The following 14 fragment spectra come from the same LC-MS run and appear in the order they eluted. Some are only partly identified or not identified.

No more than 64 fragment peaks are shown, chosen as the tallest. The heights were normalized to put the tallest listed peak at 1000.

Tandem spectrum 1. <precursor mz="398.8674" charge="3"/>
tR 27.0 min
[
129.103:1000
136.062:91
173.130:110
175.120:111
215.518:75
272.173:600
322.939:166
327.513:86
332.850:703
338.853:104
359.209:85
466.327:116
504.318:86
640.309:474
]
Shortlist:
1. KSIKPSDS(+79.97)PR	60%
2. KSIKPS(+79.97)DSPR	25%
The fragments leave the site open.
Source protein: Zinc finger protein 592 (ZNF592, Q92610) | Neutral mass: 1193.580 Da
Peaks accounted for for the leading candidate:
175.120  y_1
272.173  y_2
640.309  y_6-H3PO4

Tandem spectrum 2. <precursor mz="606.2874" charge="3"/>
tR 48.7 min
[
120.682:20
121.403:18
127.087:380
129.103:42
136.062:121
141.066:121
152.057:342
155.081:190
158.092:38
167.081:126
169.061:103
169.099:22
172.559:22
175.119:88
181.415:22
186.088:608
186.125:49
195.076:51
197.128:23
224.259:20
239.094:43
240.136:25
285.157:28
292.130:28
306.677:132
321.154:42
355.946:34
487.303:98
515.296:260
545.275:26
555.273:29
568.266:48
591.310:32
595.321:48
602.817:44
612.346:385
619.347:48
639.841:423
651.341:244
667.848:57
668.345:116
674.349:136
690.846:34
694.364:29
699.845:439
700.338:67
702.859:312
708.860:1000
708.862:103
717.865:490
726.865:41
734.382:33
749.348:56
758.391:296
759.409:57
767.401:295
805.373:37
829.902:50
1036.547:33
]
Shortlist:
1. ANVSS(+79.97)PHREFPPATAR	98%
Chemical formula: C75H118N25O26P | Source protein: Proteasome inhibitor PI31 subunit (PSMF1, Q92530) | Neutral mass: 1815.840 Da
Peaks accounted for:
158.092  a_2
169.061  b_2-NH3
175.119  y_1
186.088  b_2
285.157  b_3
306.677  y_6^2
515.296  y_5
591.310  y_10^2
595.321  y_6-NH3
612.346  y_6
639.841  y_11^2
674.349  y_12-H3PO4^2
717.865  y_13-H3PO4^2
759.409  y_7
767.401  y_14-H3PO4^2

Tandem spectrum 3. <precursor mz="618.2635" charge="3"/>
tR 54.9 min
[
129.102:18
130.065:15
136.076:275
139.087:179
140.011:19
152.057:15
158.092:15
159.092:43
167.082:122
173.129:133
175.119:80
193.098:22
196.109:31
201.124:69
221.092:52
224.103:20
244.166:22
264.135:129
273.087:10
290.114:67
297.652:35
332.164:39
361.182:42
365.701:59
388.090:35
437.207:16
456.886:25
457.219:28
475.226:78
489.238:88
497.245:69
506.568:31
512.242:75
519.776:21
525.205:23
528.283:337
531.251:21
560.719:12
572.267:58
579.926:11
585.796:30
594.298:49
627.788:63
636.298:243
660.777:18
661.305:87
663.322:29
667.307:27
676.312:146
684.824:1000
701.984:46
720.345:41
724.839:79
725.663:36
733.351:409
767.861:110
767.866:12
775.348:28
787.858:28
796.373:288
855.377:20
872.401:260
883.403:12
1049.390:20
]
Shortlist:
1. YGS(+79.97)PPQRDPNWNGER	99%
Chemical formula: C76H110N25O28P | Source protein: Protein CASC3 (CASC3, O15234) | Neutral mass: 1851.769 Da
Peaks accounted for:
136.076  imm. Y
158.092  y_1-NH3
159.092  imm. W
175.119  y_1
193.098  a_2
221.092  b_2
290.114  b_3-H3PO4
361.182  y_3
388.090  b_3
457.219  y_4-H2O
475.226  y_4
489.238  y_12^3
497.245  int PQRD
572.267  y_9^2
594.298  int PPQRD
627.788  y_10-NH3^2
636.298  y_10^2
661.305  y_5
676.312  y_11-NH3^2
684.824  y_11^2
724.839  y_12-NH3^2
733.351  y_12^2
767.861  y_13-H3PO4^2
775.348  y_6
796.373  y_14-H3PO4^2
855.377  y_7-NH3
872.401  y_7
883.403  b_8-H3PO4

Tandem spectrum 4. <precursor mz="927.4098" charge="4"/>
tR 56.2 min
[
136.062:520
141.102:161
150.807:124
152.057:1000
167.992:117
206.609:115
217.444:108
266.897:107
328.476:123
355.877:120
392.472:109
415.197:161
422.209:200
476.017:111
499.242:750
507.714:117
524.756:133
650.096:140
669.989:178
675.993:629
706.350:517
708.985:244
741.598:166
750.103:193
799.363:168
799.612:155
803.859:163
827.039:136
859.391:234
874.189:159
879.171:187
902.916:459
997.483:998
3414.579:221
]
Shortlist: unassigned
Neutral mass: 3705.610 Da

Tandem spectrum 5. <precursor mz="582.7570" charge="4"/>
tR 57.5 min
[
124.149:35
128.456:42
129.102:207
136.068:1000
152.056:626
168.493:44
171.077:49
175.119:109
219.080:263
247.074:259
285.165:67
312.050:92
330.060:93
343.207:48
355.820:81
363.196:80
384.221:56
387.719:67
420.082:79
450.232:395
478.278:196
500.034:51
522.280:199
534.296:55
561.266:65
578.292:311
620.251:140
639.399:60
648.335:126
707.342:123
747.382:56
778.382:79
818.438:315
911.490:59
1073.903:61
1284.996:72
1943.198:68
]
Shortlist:
1. RQS(+79.97)VS(+79.97)PPYKEPSAYQSSTR	70%
2. RQS(+79.97)VSPPYKEPS(+79.97)AYQSSTR	10%
3. RQSVS(+79.97)PPYKEPS(+79.97)AYQSSTR	5%
The fragments leave the site open.
Source protein: Cyclin-dependent kinase 12 (CDK12, Q9NYV4) | Neutral mass: 2326.999 Da
Peaks accounted for for the leading candidate:
175.119  y_1
285.165  b_2
363.196  y_3
450.232  y_4
561.266  y_5-NH3
578.292  y_5
620.251  b_5-H3PO4

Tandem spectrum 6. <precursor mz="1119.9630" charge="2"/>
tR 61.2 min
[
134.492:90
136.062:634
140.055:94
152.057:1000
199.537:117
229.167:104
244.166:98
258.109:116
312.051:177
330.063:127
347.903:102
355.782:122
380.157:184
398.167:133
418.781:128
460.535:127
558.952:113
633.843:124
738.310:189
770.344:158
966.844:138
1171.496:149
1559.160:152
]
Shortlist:
1. EGAAS(+79.97)PAPETPQPTSPETS(+79.97)PK	30%
2. EGAASPAPETPQPTS(+79.97)PETS(+79.97)PK	10%
3. EGAASPAPET(+79.97)PQPTSPETS(+79.97)PK	5%
4. EGAAS(+79.97)PAPETPQPTSPET(+79.97)SPK	5%
The fragments leave the site open.
Neutral mass: 2237.911 Da
Peaks accounted for for the leading candidate:
244.166  y_2
258.109  b_3
398.167  b_5-H3PO4
738.310  y_6

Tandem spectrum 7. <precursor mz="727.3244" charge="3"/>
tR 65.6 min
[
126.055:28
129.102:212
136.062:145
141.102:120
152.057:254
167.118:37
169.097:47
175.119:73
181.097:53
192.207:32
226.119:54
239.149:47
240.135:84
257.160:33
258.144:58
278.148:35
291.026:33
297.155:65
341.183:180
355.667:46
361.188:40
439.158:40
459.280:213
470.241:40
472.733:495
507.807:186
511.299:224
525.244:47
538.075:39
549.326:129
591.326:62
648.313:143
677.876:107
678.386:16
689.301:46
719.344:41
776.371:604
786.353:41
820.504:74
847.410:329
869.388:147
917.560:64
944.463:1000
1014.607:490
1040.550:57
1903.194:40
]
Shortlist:
1. KQPS(+79.97)PAPT(+79.97)PTAPAGAAC(+57.02)LER	90%
2. KQPS(+79.97)PAPTPT(+79.97)APAGAAC(+57.02)LER	5%
The fragments leave the site open.
Chemical formula: C86H144N26O34P2S | Source protein: Transcription regulator protein BACH2 (BACH2, Q9BYV9) | Neutral mass: 2178.951 Da
Peaks accounted for for the leading candidate:
169.097  b_3-NH3^2
175.119  y_1
226.119  int QP
239.149  b_2-H2O
240.135  b_2-NH3
257.160  b_2
297.155  int APAG
341.183  int TAPA
472.733  y_9^2
591.326  b_6-H3PO4
648.313  y_5
689.301  b_6
719.344  y_6
776.371  y_7
786.353  b_7
847.410  y_8
869.388  b_8-H3PO4
944.463  y_9

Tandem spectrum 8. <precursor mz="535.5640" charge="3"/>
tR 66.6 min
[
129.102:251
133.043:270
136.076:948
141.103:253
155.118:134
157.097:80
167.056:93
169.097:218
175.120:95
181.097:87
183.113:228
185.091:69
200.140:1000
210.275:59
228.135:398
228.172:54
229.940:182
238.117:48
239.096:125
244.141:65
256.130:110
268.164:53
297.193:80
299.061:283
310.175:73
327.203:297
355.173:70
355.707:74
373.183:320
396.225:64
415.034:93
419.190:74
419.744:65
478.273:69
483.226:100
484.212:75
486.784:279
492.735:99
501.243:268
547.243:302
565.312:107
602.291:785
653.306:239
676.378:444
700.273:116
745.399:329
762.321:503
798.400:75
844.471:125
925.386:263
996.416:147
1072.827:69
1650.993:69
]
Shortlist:
1. NLVSPAYC(+57.02)TQES(+79.97)R	99%
Chemical formula: C63H102N19O26PS | Source protein: Gamma-taxilin (TXLNG, Q9NUQ3) | Neutral mass: 1603.670 Da
Peaks accounted for:
133.043  imm. C(cam)
136.076  imm. Y
141.103  int PA-CO
157.097  int SP-CO
169.097  int PA
175.120  y_1
185.091  int SP
200.140  a_2
228.135  b_2
244.141  y_2-H3PO4
256.130  int SPA
310.175  b_3-NH3
327.203  b_3
373.183  y_3-H3PO4
396.225  b_4-H2O
501.243  y_4-H3PO4
547.243  y_9-H3PO4^2
602.291  y_5-H3PO4
700.273  y_5
745.399  b_7
762.321  y_6-H3PO4
925.386  y_7-H3PO4
996.416  y_8-H3PO4

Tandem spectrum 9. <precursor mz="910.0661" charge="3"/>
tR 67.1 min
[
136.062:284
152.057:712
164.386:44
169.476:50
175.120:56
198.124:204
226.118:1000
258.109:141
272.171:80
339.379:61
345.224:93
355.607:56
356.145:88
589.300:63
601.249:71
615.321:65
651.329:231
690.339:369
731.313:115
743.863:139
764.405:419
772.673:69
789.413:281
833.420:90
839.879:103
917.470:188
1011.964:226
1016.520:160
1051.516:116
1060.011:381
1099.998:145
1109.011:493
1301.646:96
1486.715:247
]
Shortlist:
1. STPQPPS(+79.97)GKTT(+79.97)PNSGDVQVTEDAVR	55%
2. STPQPPSGKT(+79.97)T(+79.97)PNSGDVQVTEDAVR	15%
3. STPQPPS(+79.97)GKT(+79.97)TPNSGDVQVTEDAVR	10%
The fragments leave the site open.
Source protein: General transcription factor IIF subunit 1 (GTF2F1, P35269) | Neutral mass: 2727.176 Da
Peaks accounted for for the leading candidate:
175.120  y_1
345.224  y_3
589.300  y_5
690.339  y_6
743.863  y_14^2
789.413  y_7
917.470  y_8
1011.964  y_19-H3PO4^2
1109.011  y_21-H3PO4^2
1486.715  y_14

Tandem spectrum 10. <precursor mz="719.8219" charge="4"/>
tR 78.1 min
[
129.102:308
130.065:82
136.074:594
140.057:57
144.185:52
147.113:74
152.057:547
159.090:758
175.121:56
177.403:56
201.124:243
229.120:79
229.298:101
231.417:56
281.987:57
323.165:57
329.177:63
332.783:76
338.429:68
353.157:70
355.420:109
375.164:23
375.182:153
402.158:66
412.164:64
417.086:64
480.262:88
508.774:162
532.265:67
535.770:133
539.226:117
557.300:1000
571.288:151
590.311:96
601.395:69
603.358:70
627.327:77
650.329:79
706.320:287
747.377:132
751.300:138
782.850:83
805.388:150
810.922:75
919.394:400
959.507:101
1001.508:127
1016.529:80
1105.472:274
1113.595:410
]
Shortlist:
1. DASQHPDPAWY(+79.97)QTWPGPGSKPSASTK	80%
2. DASQHPDPAWYQT(+79.97)WPGPGSKPSASTK	5%
The fragments leave the site open.
Source protein: Vinexin (SORBS3, O60504) | Neutral mass: 2875.258 Da
Peaks accounted for for the leading candidate:
129.102  y_1-H2O
136.074  imm. Y
147.113  y_1
159.090  imm. W
353.157  int SQH
402.158  b_4
480.262  y_10^2
508.774  y_11^2
539.226  b_5
557.300  y_12^2
590.311  y_6
650.329  y_13^2
751.300  b_7
919.394  b_9
959.507  y_10
1016.529  y_11
1105.472  b_10
1113.595  y_12

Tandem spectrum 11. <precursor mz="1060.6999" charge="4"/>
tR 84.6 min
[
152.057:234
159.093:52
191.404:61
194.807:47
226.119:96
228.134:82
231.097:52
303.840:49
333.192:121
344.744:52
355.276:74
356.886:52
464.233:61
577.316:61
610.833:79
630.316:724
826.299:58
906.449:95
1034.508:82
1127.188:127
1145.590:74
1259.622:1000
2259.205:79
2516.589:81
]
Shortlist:
1. YGTELNQGDM(+15.99)KPPS(+79.97)YDSDEGNETEVQPQQNSQLMWK	15%
2. YGTELNQGDM(+15.99)KPPSYDS(+79.97)DEGNETEVQPQQNSQLMWK	15%
3. YGTELNQGDM(+15.99)KPPSYDSDEGNET(+79.97)EVQPQQNSQLMWK	10%
4. YGT(+79.97)ELNQGDM(+15.99)KPPSYDSDEGNETEVQPQQNSQLMWK	10%
The fragments leave the site open.
Neutral mass: 4238.770 Da
Peaks accounted for for the leading candidate:
159.093  imm. W
226.119  int QP
228.134  int LN
231.097  int TE
333.192  y_2
464.233  y_3
577.316  y_4
630.316  y_10^2
906.449  y_7
1034.508  y_8
1259.622  y_10

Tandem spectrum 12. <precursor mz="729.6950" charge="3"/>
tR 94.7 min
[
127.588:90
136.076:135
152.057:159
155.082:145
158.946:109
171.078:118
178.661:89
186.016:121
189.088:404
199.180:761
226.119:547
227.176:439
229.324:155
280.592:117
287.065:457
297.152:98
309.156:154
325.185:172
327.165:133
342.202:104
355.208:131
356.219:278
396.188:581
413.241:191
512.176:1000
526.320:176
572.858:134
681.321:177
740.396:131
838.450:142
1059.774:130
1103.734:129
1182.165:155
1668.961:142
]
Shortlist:
1. IIEVAPQVATQNVNPTPGATS(+79.97)	70%
2. IIEVAPQVATQNVNPTPGAT(+79.97)S	20%
The fragments leave the site open.
Source protein: Selenide, water dikinase 1 (SEPHS1, P49903) | Neutral mass: 2186.063 Da
Peaks accounted for for the leading candidate:
155.082  int PG
186.016  y_1
189.088  y_2-H3PO4
199.180  a_2
226.119  int PQ
227.176  b_2
287.065  y_2
325.185  int PQV
327.165  int TPGA
342.202  int IEV
356.219  b_3
413.241  int IEVA
512.176  y_5
526.320  b_5

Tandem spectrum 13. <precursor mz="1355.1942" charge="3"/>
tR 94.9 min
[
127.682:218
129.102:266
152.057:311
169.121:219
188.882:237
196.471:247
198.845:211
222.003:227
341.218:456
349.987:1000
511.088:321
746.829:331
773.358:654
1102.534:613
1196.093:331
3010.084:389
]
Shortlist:
1. GEGTHSEEEGFAMDEEDS(+79.97)DGELNTWELSEGTNC(+57.02)PPK	15%
2. GEGTHSEEEGFAMDEEDSDGELNT(+79.97)WELSEGTNC(+57.02)PPK	15%
3. GEGTHS(+79.97)EEEGFAMDEEDSDGELNTWELSEGTNC(+57.02)PPK	15%
4. GEGT(+79.97)HSEEEGFAMDEEDSDGELNTWELSEGTNC(+57.02)PPK	10%
The fragments leave the site open.
Neutral mass: 4062.561 Da
Peaks accounted for for the leading candidate:
129.102  y_1-H2O
341.218  y_3
773.358  y_7
1102.534  y_10

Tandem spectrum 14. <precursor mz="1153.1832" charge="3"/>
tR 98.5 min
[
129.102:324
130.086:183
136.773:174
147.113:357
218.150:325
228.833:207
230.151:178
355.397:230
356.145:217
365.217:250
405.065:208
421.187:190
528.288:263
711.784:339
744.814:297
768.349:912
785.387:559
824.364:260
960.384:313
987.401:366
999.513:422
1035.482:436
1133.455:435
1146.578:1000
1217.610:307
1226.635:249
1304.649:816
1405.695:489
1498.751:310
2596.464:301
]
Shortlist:
1. KTPEGDAS(+79.97)PSTPEENETTTTSAFTIQEYFAK	75%
2. KT(+79.97)PEGDASPSTPEENETTTTSAFTIQEYFAK	10%
3. KTPEGDASPST(+79.97)PEENETTTTSAFTIQEYFAK	5%
The fragments leave the site open.
Source protein: PIN2/TERF1-interacting telomerase inhibitor 1 (PINX1, Q96BK5) | Neutral mass: 3456.528 Da
Peaks accounted for for the leading candidate:
129.102  y_1-H2O
130.086  y_1-NH3
147.113  y_1
218.150  y_2
230.151  b_2
356.145  int PEE
365.217  y_3
528.288  y_4
768.349  b_8-H3PO4
785.387  y_6
999.513  y_8
1133.455  b_11-H2O
1146.578  y_9
1217.610  y_10
1304.649  y_11
1405.695  y_12

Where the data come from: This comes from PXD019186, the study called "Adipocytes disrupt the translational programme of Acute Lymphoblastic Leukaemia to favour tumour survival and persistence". The biological material was derived from Homo sapiens. The study asks how bone marrow adipocytes change the signalling of acute lymphoblastic leukaemia cells. Nalm-6 cells were co-cultured with 3T3-L1 adipocytes or pre-adipocytes for 24 or 72 h, then profiled by label-free phosphoproteomics. There were two biological replicates per condition, each injected twice. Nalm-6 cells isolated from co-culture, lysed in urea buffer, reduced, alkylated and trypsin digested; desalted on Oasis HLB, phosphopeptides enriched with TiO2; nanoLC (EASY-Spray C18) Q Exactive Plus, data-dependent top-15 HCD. The sample: strain: Nalm-6; material: leukaemia cells isolated from co-culture; health: acute lymphoblastic leukaemia; medium: RPMI 1640 with 10% FBS; extract: phosphopeptides (TiO2 enrichment). The peptides result from digestion with trypsin.